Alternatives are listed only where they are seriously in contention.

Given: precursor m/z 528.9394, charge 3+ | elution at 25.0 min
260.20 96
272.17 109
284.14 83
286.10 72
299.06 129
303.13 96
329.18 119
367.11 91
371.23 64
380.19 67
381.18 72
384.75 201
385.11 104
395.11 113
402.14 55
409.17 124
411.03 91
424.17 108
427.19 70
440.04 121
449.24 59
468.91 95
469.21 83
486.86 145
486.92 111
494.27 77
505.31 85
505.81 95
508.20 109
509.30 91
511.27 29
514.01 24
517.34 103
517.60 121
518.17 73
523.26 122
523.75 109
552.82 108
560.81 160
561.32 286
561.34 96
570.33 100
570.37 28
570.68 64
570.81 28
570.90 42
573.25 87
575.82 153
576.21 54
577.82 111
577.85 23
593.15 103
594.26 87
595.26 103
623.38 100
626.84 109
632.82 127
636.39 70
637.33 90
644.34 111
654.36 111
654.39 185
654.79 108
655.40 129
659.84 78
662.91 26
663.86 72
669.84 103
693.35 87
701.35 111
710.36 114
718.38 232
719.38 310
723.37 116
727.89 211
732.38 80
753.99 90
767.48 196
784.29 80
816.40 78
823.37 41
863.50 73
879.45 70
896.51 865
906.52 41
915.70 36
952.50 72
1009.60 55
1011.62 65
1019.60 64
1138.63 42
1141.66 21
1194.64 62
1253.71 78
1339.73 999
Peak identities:
- 260.20: y2
- 517.34: y4
- 654.39: y5
- 767.48: y6
- 896.51: y7
- 1009.60: y8
- 505.31: y8^2
- 1138.63: y9
- 1339.73: y11
- 576.21: b5
- 371.23: y3-H2O
- 636.39: y5-H2O
- 561.32: y9-NH3^2
- 718.38: y12-H2O^2
- 654.79: b11-NH3^2
- 523.26: precursor-NH3^3
- 380.19: internal EIH
- 505.81: y8^2 isotope
Assignment: MNSNEIEIHKELK
ID confidence: secure
Modifications: none | Molecular formula: C67H113N19O23S | Calculated mass: 1583.7977 Da | Precursor mass error: -0.9 ppm | Explained intensity: 34% | Bond coverage: 8 of 12

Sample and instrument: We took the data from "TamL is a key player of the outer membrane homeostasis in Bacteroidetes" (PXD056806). The sample analysed here came from Flavobacterium johnsoniae. The peptides result from digestion with trypsin. These spectra were measured on timsTOF Pro.